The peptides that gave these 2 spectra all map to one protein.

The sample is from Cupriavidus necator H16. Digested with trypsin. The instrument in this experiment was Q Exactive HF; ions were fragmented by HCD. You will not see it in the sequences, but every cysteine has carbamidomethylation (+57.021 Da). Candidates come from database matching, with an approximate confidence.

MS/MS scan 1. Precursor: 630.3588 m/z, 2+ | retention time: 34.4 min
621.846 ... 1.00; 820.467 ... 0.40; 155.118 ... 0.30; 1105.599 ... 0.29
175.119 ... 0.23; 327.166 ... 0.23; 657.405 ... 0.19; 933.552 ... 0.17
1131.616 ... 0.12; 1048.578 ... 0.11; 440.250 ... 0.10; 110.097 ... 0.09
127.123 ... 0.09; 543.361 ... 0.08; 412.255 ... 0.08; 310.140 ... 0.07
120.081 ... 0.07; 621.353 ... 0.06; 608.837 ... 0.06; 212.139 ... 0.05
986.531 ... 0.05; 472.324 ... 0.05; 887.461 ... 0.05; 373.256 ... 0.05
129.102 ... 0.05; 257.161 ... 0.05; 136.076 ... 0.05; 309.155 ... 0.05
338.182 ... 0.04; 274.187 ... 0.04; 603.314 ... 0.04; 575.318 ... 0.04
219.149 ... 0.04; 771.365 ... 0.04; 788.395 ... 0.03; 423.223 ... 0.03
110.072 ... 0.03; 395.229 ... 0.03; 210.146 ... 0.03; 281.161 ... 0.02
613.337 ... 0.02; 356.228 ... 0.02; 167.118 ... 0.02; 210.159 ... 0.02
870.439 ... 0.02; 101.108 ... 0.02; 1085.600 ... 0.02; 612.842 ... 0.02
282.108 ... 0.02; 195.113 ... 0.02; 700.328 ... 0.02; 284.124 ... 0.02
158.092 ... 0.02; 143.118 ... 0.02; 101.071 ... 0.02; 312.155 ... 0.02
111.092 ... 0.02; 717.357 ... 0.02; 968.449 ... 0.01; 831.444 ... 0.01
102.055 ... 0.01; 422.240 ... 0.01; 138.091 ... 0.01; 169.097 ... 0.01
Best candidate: (+26)-KGDIYNAVVVR
Certainty: probable
Assigned peaks:
621.846	p-NH3++
820.467	y(7)
155.118	b(1)
1105.599	y(10)
175.119	y(1)
327.166	b(3)
657.405	y(6)
933.552	y(8)
1048.578	y(9)
440.250	b(4)
127.123	a(1)
543.361	y(5)
412.255	a(4)
310.140	b(3)-NH3
621.353	p-H2O++
212.139	b(2)
986.531	b(9)
472.324	y(4)
887.461	b(8)
373.256	y(3)
257.161	y(2)-NH3
136.076	immonium Y
309.155	b(3)-H2O
274.187	y(2)
603.314	b(5)
575.318	a(5)
771.365	b(7)-NH3
788.395	b(7)
423.223	b(4)-NH3
356.228	y(3)-NH3
870.439	b(8)-NH3
101.108	immonium K
1085.600	b(10)
195.113	b(2)-NH3
700.328	b(6)-NH3
158.092	y(1)-NH3
717.357	b(6)
422.240	b(4)-H2O

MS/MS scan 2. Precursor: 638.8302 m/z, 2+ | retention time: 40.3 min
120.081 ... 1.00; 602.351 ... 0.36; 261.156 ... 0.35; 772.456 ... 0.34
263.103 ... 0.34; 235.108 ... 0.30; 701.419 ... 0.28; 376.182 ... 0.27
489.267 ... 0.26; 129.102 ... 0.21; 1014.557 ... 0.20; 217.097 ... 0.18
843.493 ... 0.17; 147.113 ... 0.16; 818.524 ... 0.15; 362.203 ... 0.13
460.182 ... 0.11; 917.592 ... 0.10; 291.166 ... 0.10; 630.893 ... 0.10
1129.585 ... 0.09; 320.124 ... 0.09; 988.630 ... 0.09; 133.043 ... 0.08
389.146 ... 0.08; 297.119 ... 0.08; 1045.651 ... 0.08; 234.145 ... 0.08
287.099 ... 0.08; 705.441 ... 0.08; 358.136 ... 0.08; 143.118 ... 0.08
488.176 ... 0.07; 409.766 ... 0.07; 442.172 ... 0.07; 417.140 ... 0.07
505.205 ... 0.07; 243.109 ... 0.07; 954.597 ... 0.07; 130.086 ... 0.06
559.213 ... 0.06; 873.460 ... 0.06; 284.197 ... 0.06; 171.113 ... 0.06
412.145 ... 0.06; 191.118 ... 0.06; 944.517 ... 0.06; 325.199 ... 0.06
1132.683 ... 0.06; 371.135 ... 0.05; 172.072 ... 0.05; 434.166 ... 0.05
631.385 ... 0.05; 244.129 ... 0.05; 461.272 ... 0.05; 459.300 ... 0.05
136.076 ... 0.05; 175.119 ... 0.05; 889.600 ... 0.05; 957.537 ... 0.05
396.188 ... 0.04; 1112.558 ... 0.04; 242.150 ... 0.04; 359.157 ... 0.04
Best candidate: FDGNAAVLLN(deam)NK
Certainty: probable
Assigned peaks:
120.081	immonium F
602.351	y(5)
261.156	y(2)
772.456	y(7)
263.103	b(2)
235.108	a(2)
701.419	y(6)
376.182	y(3)
489.267	y(4)
129.102	y(1)-H2O
1014.557	y(10)
843.493	y(8)
147.113	y(1)
1129.585	y(11)
320.124	b(3)
287.099	internal DGN
358.136	internal DGNA
143.118	internal AV-CO
488.176	b(5)-NH3
417.140	b(4)-NH3
505.205	b(5)
243.109	internal GNA
130.086	y(1)-NH3
559.213	b(6)-NH3
284.197	internal AVL
171.113	internal AV
172.072	internal GN
434.166	b(4)
244.129	y(2)-NH3
957.537	y(9)
242.150	internal AAV
359.157	y(3)-NH3

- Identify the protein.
  Large ribosomal subunit protein uL14 (rplN, Q0K629).

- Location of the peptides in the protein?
  KGDIYNAVVVR (54-64), FDGNAAVLLNNK (79-90).

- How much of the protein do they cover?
  19% of the sequence (23 out of 122 residues).